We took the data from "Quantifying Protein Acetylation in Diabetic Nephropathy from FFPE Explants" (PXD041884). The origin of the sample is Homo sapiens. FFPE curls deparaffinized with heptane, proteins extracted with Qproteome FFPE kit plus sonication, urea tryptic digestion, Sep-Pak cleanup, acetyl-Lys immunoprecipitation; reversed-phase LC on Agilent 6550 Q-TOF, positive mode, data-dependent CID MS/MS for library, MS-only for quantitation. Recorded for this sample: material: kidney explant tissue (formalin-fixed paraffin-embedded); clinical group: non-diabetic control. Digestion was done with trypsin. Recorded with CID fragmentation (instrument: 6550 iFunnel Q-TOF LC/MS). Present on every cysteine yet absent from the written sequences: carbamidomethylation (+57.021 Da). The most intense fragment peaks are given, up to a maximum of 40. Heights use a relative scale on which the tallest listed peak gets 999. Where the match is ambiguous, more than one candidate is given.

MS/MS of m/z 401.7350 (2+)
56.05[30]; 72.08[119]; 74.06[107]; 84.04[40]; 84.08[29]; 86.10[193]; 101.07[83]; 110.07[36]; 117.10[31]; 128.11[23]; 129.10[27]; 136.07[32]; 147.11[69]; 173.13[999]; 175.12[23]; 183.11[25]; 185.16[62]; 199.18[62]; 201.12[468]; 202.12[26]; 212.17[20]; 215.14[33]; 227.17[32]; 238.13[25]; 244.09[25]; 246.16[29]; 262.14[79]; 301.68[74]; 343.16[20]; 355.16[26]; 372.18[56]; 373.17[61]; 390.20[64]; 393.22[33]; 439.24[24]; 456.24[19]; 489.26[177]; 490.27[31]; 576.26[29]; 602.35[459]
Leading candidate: TVIVQDK - near certain, 99%
Chemical formula: C35H63N9O12
Monoisotopic mass: 801.4596 Da
Bonds covered: 5 of 6
Organism: Homo sapiens
Peaks accounted for:
  72.08 imm(V)
  74.06 a(1)
  84.04 imm(Q-NH3)
  86.10 imm(L/I)
  101.07 imm(Q)
  129.10 y(1)-H2O
  147.11 y(1)
  173.13 a(2)
  183.11 b(2)-H2O
  201.12 b(2)
  202.12 b(2) iso1
  262.14 y(2)
  301.68 y(5)++
  343.16 internal VQD
  372.18 y(3)-H2O
  373.17 y(3)-NH3
  390.20 y(3)
  489.26 y(4)
  602.35 y(5)